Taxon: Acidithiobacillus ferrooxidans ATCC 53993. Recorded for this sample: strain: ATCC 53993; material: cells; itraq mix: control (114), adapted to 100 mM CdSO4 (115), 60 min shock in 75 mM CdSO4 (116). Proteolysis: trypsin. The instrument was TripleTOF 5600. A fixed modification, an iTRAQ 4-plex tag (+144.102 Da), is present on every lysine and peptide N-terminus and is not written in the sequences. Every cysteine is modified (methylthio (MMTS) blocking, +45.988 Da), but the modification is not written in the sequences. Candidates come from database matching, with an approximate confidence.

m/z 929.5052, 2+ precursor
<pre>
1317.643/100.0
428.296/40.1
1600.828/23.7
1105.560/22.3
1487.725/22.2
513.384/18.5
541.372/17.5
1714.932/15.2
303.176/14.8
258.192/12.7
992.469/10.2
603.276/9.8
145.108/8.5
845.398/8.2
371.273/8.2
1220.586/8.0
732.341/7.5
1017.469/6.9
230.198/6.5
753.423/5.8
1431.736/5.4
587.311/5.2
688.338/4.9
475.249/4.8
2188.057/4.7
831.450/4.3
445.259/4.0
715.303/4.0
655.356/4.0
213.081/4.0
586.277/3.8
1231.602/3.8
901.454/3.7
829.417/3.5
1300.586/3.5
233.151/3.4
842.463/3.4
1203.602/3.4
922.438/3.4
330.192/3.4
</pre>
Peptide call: LLGLPDIFIEQGDAGR (confidence 0.99)
PTMs: only the fixed ones
Calculated mass: 1857.0118 Da
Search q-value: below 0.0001
From protein: 1-deoxy-D-xylulose-5-phosphate synthase (dxs, A0A2W1KL12)
Species: Acidithiobacillus ferrooxidans
Stretches of unproven order: Q11-D13, A14-R16
Marked peaks: 303.176 -> y3, 603.276 -> y6, 732.341 -> y7, 845.398 -> y8, 992.469 -> y9, 1105.560 -> y10, 1220.586 -> y11, 1317.643 -> y12, 1487.725 -> y14, 1600.828 -> y15, 258.192 -> b1, 371.273 -> b2, 428.296 -> b3, 715.303 -> y7-NH3, 230.198 -> a1, 145.108 -> cleaved tag